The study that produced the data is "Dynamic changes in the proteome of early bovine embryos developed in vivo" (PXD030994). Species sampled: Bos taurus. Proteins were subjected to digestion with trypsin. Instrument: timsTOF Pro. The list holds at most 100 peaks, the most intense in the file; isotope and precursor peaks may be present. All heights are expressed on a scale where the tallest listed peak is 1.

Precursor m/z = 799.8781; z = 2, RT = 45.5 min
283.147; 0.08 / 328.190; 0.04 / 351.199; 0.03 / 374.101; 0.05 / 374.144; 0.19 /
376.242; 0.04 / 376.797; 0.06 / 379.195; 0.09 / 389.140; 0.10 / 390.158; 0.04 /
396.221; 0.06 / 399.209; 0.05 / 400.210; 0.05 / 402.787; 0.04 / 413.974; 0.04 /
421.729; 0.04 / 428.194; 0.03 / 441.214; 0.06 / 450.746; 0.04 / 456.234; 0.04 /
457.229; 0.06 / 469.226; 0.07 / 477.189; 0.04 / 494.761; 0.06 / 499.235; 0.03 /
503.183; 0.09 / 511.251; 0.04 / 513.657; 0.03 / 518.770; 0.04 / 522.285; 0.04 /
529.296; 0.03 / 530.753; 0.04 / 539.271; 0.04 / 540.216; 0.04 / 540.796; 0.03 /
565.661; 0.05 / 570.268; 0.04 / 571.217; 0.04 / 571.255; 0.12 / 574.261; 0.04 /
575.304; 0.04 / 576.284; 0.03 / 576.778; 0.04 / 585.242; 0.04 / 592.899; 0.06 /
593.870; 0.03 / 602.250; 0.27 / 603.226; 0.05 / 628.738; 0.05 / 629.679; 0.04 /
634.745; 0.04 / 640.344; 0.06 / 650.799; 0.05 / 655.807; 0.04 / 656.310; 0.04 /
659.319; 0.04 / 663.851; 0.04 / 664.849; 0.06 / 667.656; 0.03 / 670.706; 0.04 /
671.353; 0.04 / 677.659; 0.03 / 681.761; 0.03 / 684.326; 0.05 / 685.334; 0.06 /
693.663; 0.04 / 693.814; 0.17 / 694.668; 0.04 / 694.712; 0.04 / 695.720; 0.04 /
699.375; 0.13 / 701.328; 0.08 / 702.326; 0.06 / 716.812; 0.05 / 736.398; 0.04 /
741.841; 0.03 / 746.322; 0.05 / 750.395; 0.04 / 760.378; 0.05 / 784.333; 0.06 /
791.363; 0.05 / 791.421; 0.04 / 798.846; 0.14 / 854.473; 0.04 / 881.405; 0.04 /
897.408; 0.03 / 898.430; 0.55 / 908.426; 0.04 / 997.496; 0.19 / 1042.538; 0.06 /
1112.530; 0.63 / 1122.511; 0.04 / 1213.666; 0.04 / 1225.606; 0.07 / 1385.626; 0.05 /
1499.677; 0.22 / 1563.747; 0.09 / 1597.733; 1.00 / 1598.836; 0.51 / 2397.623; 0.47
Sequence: VNC(+57.02)IDVVDLDGSHR (prob. 99%)
Modifications: carbamidomethylation on C3
Formula: C65H107N21O24S
Mass error: -6.4 ppm
Neutral mass: 1597.742 Da
Order not shown by the fragments: V7-L9, S12-R14
What each peak is:
374.144 → b3
399.209 → y3
441.214 → y8-NH3++
456.234 → y4
469.226 → b4-H2O
571.255 → y5
574.261 → a5
585.242 → b5-NH3
602.250 → b5
684.326 → y12-H2O++
701.328 → b6
702.326 → b6 iso1
741.841 → y13-NH3++
791.363 → prec-NH3++
881.405 → y8-NH3
897.408 → b8-H2O
898.430 → y8
997.496 → y9
1112.530 → y10
1225.606 → y11
1385.626 → y12
1499.677 → y13